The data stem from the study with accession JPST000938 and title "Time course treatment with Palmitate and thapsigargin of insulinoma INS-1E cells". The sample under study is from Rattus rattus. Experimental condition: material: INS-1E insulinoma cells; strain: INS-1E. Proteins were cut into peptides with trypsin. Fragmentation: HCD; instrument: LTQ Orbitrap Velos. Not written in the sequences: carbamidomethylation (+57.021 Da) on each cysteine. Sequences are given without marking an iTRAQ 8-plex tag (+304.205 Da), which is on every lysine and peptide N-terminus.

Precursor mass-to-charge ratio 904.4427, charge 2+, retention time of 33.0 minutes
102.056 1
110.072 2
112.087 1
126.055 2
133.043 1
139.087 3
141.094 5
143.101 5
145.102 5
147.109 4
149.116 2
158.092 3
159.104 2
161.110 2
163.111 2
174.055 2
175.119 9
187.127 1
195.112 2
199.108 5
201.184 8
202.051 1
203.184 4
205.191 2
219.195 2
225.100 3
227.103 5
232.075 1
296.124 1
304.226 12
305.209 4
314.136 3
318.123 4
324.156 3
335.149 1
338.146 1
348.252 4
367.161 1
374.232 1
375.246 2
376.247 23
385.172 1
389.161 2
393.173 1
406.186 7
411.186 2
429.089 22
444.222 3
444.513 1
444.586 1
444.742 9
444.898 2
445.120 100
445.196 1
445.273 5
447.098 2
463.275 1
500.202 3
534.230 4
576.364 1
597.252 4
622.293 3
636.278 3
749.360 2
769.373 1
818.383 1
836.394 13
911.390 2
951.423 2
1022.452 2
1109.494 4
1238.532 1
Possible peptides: {"APPESADSLTEACR": 0.99}
Modified residues: only the fixed ones; Elemental formula: C67[13C]7H122N21[15N]O28S; Precursor error: -0.9 ppm; Share of listed intensity explained: 30%; Bonds covered: 11 of 13; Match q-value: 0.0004; Source protein: Huntingtin interacting protein 1 (Hip1, A0ABK0LGQ7); Residues: 725-738; Stretches of unproven order: T10-E11
Ion assignments:
| m/z | ion |
|---|---|
| 376.247 | b1 |
| 836.394 | y7 |
| 175.119 | y1 |
| 406.186 | y3 |
| 305.209 | tag ion |
| 348.252 | a1 |
| 597.252 | internal PPESAD |
| 1109.494 | y10 |
| 318.123 | y2-NH3 |
| 324.156 | internal PPE |
| 636.278 | y5 |
| 158.092 | y1-NH3 |
| 500.202 | internal PESAD |
| 314.136 | internal PES |
| 411.186 | internal PPES |
| 951.423 | y8 |
| 749.360 | y6 |
| 389.161 | y3-NH3 |
| 1022.452 | y9 |
| 335.149 | y2 |
| 102.056 | immonium E |
| 385.172 | internal PESA |
| 112.087 | immonium R-NH3 |
| 818.383 | y7-H2O |
| 1238.532 | y11 |
| 296.124 | internal PES-H2O |
| 133.043 | immonium C(cam) |